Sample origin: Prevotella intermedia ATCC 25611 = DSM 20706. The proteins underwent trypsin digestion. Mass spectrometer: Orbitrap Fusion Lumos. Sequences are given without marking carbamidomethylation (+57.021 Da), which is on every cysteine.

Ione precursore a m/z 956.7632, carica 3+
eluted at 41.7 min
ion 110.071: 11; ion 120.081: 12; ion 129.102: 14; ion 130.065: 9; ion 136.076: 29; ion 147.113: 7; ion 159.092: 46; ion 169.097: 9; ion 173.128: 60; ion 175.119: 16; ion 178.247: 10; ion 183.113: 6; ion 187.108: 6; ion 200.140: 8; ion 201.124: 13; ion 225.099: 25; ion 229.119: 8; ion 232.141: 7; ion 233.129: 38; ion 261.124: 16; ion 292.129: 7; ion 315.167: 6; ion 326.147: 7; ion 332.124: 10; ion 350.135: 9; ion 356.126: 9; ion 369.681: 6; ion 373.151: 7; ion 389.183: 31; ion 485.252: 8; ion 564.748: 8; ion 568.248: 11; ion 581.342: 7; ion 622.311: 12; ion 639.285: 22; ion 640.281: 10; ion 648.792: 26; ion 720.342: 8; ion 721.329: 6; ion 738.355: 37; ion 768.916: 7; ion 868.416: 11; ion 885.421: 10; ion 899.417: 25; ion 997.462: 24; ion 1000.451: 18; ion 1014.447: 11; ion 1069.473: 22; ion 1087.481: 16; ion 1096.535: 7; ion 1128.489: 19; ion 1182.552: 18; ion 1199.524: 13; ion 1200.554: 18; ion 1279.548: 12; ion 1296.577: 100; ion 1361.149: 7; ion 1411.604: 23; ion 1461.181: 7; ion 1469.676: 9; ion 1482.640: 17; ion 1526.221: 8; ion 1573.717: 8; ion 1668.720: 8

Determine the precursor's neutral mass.
A neutral mass of 2867.268 Da follows from (m/z − 1.00728) × 3.

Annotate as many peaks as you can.
110.071 -> H immonium; 120.081 -> F immonium; 136.076 -> Y immonium; 159.092 -> W immonium; 169.097 -> internal-PA; 173.128 -> internal-SI-CO; 175.119 -> y1+; 183.113 -> internal-SI-H2O; 201.124 -> internal-SI; 225.099 -> b2+; 326.147 -> b3+; 332.124 -> internal-FDS-H2O; 350.135 -> internal-FDS; 369.681 -> b7++; 373.151 -> internal-WAD; 485.252 -> y3+; 564.748 -> y8++; 568.248 -> b5+; 622.311 -> y4+; 639.285 -> b6+; 640.281 -> y10-NH3++; 648.792 -> y10++; 720.342 -> b7-H2O+; 721.329 -> b7-NH3+; 738.355 -> b7+; 885.421 -> b8+; 899.417 -> y6+; 1000.451 -> b9+; 1014.447 -> y7+; 1069.473 -> b10-H2O+; 1087.481 -> b10+; 1128.489 -> y8+; 1182.552 -> b11-H2O+; 1199.524 -> y9+; 1279.548 -> y10-NH3+; 1296.577 -> y10+; 1411.604 -> y11+; 1482.640 -> y12+; 1668.720 -> y13+

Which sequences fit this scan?
  SHTNQAVFDSIWADPANDNYHYFR [99%]

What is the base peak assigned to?
Peak m/z 1296.577 -> y10+: the last 10 residues (PANDNYHYFR), charge 1+.